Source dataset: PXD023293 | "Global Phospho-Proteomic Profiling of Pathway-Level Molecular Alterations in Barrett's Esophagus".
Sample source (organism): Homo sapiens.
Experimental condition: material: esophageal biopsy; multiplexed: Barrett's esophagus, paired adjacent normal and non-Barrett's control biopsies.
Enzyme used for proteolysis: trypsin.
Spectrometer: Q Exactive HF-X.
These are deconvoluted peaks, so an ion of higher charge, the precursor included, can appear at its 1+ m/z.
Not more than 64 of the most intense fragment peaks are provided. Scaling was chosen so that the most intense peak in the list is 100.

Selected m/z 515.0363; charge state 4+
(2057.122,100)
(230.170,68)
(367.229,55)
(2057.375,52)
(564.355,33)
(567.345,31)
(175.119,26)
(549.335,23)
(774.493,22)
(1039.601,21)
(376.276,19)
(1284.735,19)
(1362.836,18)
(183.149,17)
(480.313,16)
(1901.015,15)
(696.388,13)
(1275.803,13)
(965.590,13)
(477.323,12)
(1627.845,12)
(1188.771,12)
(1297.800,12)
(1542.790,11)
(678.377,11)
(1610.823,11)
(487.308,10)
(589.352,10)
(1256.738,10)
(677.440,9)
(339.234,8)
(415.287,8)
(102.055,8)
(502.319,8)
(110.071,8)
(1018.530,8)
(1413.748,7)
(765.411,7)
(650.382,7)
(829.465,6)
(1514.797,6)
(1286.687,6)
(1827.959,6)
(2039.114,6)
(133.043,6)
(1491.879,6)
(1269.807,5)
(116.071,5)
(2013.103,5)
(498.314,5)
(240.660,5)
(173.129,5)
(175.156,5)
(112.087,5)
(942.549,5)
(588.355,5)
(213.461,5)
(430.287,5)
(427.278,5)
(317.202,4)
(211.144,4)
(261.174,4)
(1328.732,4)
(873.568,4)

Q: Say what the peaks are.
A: y1 175.119 | y8 829.465 | y9 942.549 | y10 1039.601 | y15 1627.845 | b1 317.202 | b2 430.287 | b3 487.308 | b4 588.355 | b7 1018.530 | b12 1413.748 | b13 1542.790 | y3-NH3 427.278 | y4-NH3 498.314 | y11-H2O++ 589.352 | y15-NH3 1610.823 | a13 1514.797 | precursor 2057.122 | imm E 102.055 | imm R-NH3 112.087 | imm C(cam) 133.043 | cleaved tag 230.170

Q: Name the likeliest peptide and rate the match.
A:
1. (tmt)-SIGTC(cam)NRPLGAGEALRR (99%)

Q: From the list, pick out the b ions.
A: b1, b2, b3, b4, b7, b12 and b13.

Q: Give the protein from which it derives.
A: Spermatid perinuclear RNA-binding protein (STRBP, Q96SI9), residues 250 to 266.